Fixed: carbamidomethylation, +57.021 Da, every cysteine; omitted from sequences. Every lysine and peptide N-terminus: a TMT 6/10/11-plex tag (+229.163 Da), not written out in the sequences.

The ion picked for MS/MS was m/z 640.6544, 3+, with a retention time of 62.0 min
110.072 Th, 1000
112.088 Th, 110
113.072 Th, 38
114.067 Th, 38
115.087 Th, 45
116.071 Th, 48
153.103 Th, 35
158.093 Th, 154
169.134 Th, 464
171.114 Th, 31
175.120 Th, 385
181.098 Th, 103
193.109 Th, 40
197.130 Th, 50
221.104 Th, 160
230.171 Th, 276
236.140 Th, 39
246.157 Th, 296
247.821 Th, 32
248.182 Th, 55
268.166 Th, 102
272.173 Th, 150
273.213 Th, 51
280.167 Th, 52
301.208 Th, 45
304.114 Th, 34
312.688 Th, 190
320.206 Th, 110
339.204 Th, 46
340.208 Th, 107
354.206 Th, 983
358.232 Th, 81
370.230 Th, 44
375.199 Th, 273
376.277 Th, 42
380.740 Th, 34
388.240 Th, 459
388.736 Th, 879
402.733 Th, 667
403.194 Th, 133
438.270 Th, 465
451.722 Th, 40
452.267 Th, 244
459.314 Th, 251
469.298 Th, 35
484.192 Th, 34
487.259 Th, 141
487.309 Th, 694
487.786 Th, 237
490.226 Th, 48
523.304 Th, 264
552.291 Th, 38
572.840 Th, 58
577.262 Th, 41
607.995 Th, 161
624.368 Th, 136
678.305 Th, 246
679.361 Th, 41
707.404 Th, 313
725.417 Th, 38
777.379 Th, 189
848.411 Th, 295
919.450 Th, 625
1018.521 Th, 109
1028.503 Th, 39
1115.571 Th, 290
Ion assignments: 110.072 is imm. H, 112.088 is imm. R-NH3, 158.093 is y1-NH3, 169.134 is int. PV-CO, 171.114 is int. VA, 175.120 is y1, 197.130 is int. PV, 230.171 is whole tag, 246.157 is y2, 268.166 is int. PVA, 273.213 is a1, 301.208 is b1, 304.114 is int. TSD, 312.688 is b4^2, 339.204 is int. PVAA, 354.206 is b5-H3PO4^2, 370.230 is b2-H2O, 375.199 is y3, 388.240 is b2, 402.733 is b6-H3PO4^2, 403.194 is b5^2, 438.270 is int. PVAAV, 451.722 is b6^2, 452.267 is b7-H3PO4^2, 459.314 is a3, 469.298 is b3-H2O, 487.309 is b3, 487.786 is b8-H3PO4^2, 490.226 is y4, 523.304 is b9-H3PO4^2, 572.840 is b10-H3PO4^2, 577.262 is y5, 607.995 is prec-H3PO4^3, 624.368 is b4, 678.305 is y6, 707.404 is b5-H3PO4, 777.379 is y7, 848.411 is y8, 919.450 is y9, 1018.521 is y10, 1115.571 is y11
Peptide: ASVHT(ph)PVAAVTSDEAR (confidence 99%)
Mods: phosphorylation on T5; Molecular formula: C75[13C]4H132N22[15N]O30P; Calculated monoisotopic mass: 1918.9353 Da; Mass error: +3.2 ppm; Intensity explained: 81%; Backbone bonds with an ion: 15 of 15; Order taken from the database: none

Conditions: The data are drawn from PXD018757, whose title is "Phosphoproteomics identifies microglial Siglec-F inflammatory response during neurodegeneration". Sample source (organism): Mus musculus. Urea lysis, trypsin digestion, TMT 6/10-plex labelling, pTyr IP plus IMAC, pSer/pThr motif IP, high-pH fractionation, Fe-NTA; nanoLC-MS/MS on Q Exactive Plus/HF-X Orbitrap, HCD. Sample details: method: TMT labelled, phosphopeptide enrichment, LC-MS/MS. Peptides were generated by digestion with trypsin. Fragmentation mode: HCD.